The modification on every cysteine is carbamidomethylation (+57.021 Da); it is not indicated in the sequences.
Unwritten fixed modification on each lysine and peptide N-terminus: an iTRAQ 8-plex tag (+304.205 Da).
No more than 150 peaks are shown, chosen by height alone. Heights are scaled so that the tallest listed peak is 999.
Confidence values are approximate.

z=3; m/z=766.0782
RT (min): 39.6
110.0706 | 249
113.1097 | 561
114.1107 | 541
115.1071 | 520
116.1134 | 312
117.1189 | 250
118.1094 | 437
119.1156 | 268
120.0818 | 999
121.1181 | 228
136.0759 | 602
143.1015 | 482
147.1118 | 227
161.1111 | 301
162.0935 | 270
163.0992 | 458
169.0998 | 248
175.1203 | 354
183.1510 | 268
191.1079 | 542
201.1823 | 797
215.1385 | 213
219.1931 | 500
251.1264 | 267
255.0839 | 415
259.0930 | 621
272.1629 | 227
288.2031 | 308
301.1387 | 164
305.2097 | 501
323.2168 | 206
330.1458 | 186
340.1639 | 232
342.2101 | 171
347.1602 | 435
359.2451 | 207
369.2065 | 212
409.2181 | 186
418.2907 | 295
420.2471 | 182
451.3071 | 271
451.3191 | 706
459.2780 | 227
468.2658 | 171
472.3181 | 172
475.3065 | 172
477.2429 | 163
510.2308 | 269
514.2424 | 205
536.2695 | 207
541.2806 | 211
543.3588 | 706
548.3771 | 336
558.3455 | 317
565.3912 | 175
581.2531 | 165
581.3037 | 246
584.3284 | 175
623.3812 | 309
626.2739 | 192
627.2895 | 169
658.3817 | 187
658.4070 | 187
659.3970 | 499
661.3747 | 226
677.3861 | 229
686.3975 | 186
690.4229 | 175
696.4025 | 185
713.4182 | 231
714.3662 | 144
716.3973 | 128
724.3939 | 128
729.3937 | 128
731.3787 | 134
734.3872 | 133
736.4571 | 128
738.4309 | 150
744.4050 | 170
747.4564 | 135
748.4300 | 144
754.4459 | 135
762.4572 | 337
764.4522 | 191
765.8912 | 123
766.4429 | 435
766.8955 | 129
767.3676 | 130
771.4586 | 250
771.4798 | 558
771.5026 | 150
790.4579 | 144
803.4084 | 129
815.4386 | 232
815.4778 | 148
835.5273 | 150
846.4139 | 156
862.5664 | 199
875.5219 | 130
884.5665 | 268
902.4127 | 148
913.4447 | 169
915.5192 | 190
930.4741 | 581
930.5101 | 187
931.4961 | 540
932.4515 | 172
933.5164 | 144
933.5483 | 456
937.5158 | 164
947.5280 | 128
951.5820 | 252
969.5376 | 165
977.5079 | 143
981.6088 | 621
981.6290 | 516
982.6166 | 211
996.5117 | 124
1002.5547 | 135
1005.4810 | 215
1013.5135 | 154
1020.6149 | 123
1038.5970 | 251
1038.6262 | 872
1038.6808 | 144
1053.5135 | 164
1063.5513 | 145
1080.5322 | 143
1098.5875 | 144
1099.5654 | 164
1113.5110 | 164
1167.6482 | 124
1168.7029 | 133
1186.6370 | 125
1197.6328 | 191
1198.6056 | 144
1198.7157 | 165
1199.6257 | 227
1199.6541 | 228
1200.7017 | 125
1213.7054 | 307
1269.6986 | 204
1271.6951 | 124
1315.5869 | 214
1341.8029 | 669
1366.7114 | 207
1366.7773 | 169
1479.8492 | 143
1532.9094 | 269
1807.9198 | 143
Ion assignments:
175.1203 → y1 +R
288.2031 → y2 +I
359.2451 → y3 +A
472.3181 → y4 +I
543.3588 → y5 +A
658.3817 → y6 +D
771.4798 → y7 +L
884.5665 → y8 +L
981.6088 → y9 +P
1038.6262 → y10 +G
1269.6986 → y12 +AC
1366.7773 → y13 +P
459.2780 → b2 +PG
558.3455 → b3 +V
930.4741 → b6 +QED
1098.5875 → b8 +PA
342.2101 → y3-NH3
754.4459 → y7-NH3
1020.6149 → y10-H2O
913.4447 → b6-NH3
113.1097 → tag reporter
114.1107 → tag reporter
115.1071 → tag reporter
116.1134 → tag reporter
117.1189 → tag reporter
118.1094 → tag reporter
119.1156 → tag reporter
121.1181 → tag reporter
982.6166 → y9 iso1
Interpretation: PGVQEDPACGPLLDAIAIR - 0.99
Formula: C93[13C]7H166N27[15N]O31S; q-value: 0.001; Neutral mass: 2295.213 Da

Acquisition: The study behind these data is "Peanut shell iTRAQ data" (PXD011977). The sample derives from Arachis hypogaea. Conditions of this sample: run type: fraction series; material: shell; extract: high-pH reversed-phase peptide fraction; itraq channels: mixed treatment conditions. Cleaved with trypsin. Analysis was carried out on TripleTOF 5600.